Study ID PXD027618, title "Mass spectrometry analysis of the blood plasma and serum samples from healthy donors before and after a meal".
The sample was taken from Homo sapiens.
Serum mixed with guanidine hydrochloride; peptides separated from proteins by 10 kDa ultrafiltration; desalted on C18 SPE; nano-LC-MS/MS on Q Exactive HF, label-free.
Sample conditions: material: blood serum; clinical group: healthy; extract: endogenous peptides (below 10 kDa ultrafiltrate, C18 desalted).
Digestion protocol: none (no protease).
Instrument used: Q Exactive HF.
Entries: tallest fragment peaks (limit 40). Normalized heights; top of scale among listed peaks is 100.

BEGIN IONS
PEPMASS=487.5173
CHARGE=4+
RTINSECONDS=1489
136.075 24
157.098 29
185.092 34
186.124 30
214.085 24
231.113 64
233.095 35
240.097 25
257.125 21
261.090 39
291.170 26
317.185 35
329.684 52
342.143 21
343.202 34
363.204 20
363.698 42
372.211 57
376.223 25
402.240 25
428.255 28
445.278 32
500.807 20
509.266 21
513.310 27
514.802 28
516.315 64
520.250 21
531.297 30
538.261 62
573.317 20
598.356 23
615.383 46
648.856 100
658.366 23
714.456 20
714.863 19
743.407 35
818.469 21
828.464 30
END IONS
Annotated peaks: 136.075 = Y immonium; 157.098 = a2; 185.092 = b2; 257.125 = AQG internal; 520.250 = b6-H2O; 538.261 = b6; 648.856 = y11(2+)
Suggested sequence: SPPAQGIPEAKVRHPLSY
Posterior probability: 0.60
Measured neutral mass: 1946.040 Da